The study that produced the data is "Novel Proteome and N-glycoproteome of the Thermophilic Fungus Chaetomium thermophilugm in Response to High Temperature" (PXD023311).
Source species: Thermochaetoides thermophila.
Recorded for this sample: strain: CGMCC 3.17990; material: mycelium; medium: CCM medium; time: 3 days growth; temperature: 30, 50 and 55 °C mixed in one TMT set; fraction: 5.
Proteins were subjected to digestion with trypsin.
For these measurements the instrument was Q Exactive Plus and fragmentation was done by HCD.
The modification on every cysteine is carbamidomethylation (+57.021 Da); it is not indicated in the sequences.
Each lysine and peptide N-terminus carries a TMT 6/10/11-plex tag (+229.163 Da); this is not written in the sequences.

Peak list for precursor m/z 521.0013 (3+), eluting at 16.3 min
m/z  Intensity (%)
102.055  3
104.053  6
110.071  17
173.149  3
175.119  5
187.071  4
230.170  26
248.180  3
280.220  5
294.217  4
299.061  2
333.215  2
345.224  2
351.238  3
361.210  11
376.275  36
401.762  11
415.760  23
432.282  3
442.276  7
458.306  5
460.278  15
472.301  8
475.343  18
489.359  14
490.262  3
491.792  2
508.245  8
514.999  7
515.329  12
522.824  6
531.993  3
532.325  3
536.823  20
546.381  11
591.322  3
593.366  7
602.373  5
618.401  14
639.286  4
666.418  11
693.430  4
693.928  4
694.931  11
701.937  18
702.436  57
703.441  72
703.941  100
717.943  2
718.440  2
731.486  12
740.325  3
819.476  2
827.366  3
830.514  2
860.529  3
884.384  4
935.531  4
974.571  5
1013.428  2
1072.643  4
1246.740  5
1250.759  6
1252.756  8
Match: KNELELK [0.99]
Chemical formula: C62[13C]12H128N13[15N]3O19 | Monoisotopic mass: 1559.9855 Da | Precursor error: -2.2 ppm | Matched intensity: 29% | Backbone bonds with an ion: 6 of 6 | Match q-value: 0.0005 | Protein match: choline-phosphate cytidylyltransferase (CTHT_0045960, G0S9I0) | Precursor neutral mass: 1559.982 Da
Peak identities: y(1) 376.275, intact tag 230.170, b(3)^2+ 415.760, b(5)^2+ 536.823, y(2) 489.359, y(3) 618.401, y(4) 731.486, precursor-17^3+ 515.329, b(4)^2+ 472.301, precursor-18^3+ 514.999, b(6)^2+ 593.366, y(6) 974.571, b(1)^2+ 294.217, b(5) 1072.643, b(2)^2+ 351.238, Imm-E 102.055, y(5) 860.529, b(3) 830.514